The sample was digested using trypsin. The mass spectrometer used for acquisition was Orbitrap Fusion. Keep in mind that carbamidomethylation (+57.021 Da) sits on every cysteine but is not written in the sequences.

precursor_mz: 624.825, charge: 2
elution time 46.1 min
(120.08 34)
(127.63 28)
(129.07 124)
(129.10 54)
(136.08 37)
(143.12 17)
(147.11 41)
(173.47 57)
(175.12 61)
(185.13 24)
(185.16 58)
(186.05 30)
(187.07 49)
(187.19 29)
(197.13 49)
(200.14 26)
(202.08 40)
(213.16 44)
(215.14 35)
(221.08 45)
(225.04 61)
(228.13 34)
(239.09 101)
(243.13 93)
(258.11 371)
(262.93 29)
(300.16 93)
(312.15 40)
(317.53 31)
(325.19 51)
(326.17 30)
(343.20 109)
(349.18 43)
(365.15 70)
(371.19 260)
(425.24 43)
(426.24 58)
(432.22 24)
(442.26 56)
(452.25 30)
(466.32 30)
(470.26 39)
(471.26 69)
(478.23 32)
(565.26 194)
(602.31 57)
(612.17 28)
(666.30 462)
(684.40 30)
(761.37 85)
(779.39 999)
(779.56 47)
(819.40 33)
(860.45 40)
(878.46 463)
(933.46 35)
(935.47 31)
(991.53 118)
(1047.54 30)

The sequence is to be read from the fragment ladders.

The neutral mass is 1247.635 Da for the 2+ precursor at m/z 624.825.

In the y series, reading runs from the C-terminus and begins at water plus a proton (19.018):
y1 175.12: +156.10 = R
y3 349.18: +174.06 = possibly S + S
y4 478.23: +129.05 = E
y5 565.26: +87.03 = S
y6 666.30: +101.04 = T
y7 779.39: +113.09 = L/I
y8 878.46: +99.07 = V
y9 991.53: +113.07 = L/I
How far from the last y ion to MH+? 257.11 = perhaps A + W, or E + Q (order unknown)

Beginning at a proton (1.007), read the b ions from the N-terminus:
b? 129.07: +128.06 = perhaps Q, or A + G (order unknown)
b? 258.11: +129.04 = E
b? 371.19: +113.08 = L/I
b? 470.26: +99.07 = V

Combined: {128.06}ELVLTSE{174.06}R. These steps give only the mass of each gap. Leu and Ile weigh the same, so both are written L.

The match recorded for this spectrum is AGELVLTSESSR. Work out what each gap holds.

Gap 128.06 -> AG (128.059)
Gap 174.06 -> SS (174.064)
Its calculated mass is 1247.636 Da, and the precursor gives 1247.635.

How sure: almost certain
Ions assigned:
y1: 175.12
y3: 349.18
y4: 478.23
y5: 565.26
y6: 666.30
y7: 779.39
y8: 878.46
y9: 991.53
b2: 129.07
b3: 258.11
b4: 371.19
b5: 470.26
y7-H2O: 761.37
y8-H2O: 860.45
b5-H2O: 452.25
a4: 343.20
a5: 442.26
int(LV-CO): 185.16
int(GE): 187.07
int(LT-H2O): 197.13
int(LV): 213.16
int(LT): 215.14
int(EL): 243.13
int(GEL): 300.16